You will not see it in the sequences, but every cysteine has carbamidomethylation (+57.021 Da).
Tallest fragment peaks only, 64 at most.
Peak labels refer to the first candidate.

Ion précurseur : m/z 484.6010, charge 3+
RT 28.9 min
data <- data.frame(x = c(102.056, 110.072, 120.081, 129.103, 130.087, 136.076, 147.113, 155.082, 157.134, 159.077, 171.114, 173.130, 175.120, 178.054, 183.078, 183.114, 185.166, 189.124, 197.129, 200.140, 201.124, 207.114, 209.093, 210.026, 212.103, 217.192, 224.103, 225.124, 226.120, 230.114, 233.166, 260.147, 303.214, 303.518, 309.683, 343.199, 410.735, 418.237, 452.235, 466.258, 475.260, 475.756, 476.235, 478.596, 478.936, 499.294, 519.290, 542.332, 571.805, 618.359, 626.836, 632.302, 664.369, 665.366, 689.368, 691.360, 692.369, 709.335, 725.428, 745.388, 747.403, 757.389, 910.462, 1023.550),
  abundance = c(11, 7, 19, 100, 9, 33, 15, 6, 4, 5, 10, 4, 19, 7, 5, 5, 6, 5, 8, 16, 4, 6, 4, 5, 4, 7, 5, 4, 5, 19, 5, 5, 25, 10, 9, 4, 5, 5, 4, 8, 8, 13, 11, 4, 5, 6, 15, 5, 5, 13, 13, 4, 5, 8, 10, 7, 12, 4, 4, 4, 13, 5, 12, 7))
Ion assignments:
175.120 → y1
303.214 → y2
418.237 → y3
519.290 → y4
260.147 → y4^2
618.359 → y5
309.683 → y5^2
747.403 → y6
910.462 → y7
1023.550 → y8
626.836 → y10^2
200.140 → b2
542.332 → b5
183.114 → b2-NH3
478.596 → prec-H2O^3
343.199 → TQI internal
102.056 → E immonium
136.076 → Y immonium
What it could be:
- AKTQIYEVTDKR (prob. 99%)
PTMs: none
Monoisotopic mass: 1450.7780 Da
Bond coverage: 9 of 11
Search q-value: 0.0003
Measured neutral mass: 1450.781 Da

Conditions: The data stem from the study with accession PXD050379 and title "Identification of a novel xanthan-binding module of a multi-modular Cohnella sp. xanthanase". The origin of the sample is Cohnella sp. Conditions of this sample: strain: 56 VKM B-36720; genome: JAZDQE000000000; material: culture supernatant (secretome); extract: in-gel tryptic digest. The protease used was trypsin. The peptide ions were fragmented by HCD; the mass spectrometer was Q Exactive HF.